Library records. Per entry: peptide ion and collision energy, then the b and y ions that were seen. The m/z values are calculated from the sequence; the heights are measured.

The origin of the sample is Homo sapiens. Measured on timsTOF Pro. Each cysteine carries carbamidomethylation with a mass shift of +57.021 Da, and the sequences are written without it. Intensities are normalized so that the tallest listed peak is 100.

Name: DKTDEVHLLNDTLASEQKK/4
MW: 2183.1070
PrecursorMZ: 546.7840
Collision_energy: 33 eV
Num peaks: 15
275.2078 11 y2
310.1741 56 y5^2
403.2664 47 y3
413.1905 52 b7^2
469.7325 50 b8^2
532.3090 41 y4
583.2960 33 b10^2
589.2464 26 b5
619.3409 4 y5
640.8095 27 b11^2
688.3148 24 b6
690.3781 100 y6
691.3333 48 b12^2
803.4622 32 y7
825.3737 37 b7

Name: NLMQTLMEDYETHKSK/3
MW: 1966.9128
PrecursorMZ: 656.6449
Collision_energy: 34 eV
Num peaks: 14
359.1747 54 b3
362.2398 64 y3
499.2987 58 y4
568.7646 100 y9^2
600.3464 41 y5
741.3506 96 y12^2
832.4056 20 b7
870.9002 83 y14^2
892.4523 34 y7
911.4109 62 b15^2
1007.4792 51 y8
1136.5219 70 y9
1267.5624 42 y10
1380.6464 17 y11

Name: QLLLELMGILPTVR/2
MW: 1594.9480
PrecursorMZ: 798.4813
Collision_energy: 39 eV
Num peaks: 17
355.2340 53 b3
468.3181 29 b4
472.2878 42 y4
585.3719 25 y5
597.3607 39 b5
698.4559 35 y6
710.4447 36 b6
755.4774 100 y7
841.4852 29 b7
886.5179 44 y8
898.5067 24 b8
999.6019 21 y9
1011.5907 21 b9
1128.6445 22 y10
1241.7286 17 y11
1354.8126 20 y12
1467.8967 32 y13

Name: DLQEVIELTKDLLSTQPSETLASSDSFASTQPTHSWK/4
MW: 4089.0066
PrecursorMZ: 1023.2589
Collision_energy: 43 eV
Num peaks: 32
229.1183 100 b2
357.1768 56 b3
486.2195 46 b4
557.2831 45 y4
585.2878 58 b5
585.3243 42 b10^2
642.8377 49 b11^2
698.3719 40 b6
699.3798 47 b12^2
755.3835 59 y6
755.9218 59 b13^2
799.4378 89 b14^2
827.4146 63 b7
833.3788 66 y15^2
868.8973 93 y16^2
883.4421 42 y7
913.9909 48 b16^2
925.4394 77 y17^2
940.4986 58 b8
975.9633 29 y18^2
984.4897 18 y8
1071.5217 59 y9
1132.5270 68 y21^2
1142.5590 26 y10
1196.5563 55 y22^2
1247.0801 45 y23^2
1284.6682 27 b11
1290.5961 36 y24^2
1347.1381 55 y25^2
1397.7522 48 b12
1461.1936 6 y27^2
1510.8363 17 b13

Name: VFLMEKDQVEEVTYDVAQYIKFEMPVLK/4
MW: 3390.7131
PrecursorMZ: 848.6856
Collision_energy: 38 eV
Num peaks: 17
247.1441 100 b2
610.3050 67 b10^2
674.8263 84 b11^2
716.4011 35 y6
733.9074 47 y12^2
748.4062 29 b6
774.8843 56 b13^2
783.4417 68 y13^2
840.9551 37 y14^2
863.4332 12 b7
863.4695 34 y7
922.4868 50 y15^2
973.0106 66 y16^2
991.4918 36 b8
1022.5448 29 y17^2
1087.0662 45 y18^2
1090.5602 18 b9